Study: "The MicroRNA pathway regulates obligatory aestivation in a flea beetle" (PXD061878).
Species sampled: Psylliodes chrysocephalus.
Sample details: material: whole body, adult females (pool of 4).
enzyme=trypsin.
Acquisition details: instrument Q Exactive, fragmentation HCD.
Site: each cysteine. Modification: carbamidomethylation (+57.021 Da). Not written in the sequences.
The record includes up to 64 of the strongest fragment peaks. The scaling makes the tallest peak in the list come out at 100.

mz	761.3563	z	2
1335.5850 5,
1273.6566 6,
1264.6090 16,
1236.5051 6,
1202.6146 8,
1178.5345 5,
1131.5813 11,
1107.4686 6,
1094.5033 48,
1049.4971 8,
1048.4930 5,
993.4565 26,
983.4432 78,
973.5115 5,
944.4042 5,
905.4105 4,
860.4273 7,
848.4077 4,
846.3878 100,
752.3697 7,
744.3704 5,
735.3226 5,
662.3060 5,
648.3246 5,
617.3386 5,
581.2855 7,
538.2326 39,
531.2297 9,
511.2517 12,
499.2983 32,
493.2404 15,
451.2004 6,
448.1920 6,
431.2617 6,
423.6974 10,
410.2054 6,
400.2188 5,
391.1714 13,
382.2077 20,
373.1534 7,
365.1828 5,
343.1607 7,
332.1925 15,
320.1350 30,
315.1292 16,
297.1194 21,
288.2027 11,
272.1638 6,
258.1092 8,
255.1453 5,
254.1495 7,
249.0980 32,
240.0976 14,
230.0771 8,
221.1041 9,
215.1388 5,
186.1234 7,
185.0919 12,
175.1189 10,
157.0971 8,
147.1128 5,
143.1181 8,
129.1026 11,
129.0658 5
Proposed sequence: EQGITFPSGGMQNR (prob. 0.99)
Precursor error: -4.0 ppm | Matched intensity: 36% | Bond coverage: 7 of 13 | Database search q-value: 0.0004 | Source protein: Fatty acid synthase (PSYICH_LOCUS15116, A0A9P0DBQ1) | Residues: 274-287 | Species: Psylliodes chrysocephalus | Observed mass: 1520.698 Da | Order taken from the database: E1-Q2, P7-S8, G9-N13
Explained peaks: 175.1189 (y1); 240.0976 (b2-H2O); 258.1092 (b2); 297.1194 (b3-H2O); 315.1292 (b3); 400.2188 (int(QGIT)); 410.2054 (b4-H2O); 423.6974 (y8++); 511.2517 (b5-H2O); 531.2297 (y4-NH3); 662.3060 (y6); 846.3878 (y8); 993.4565 (y9); 1094.5033 (y10); 1264.6090 (y12)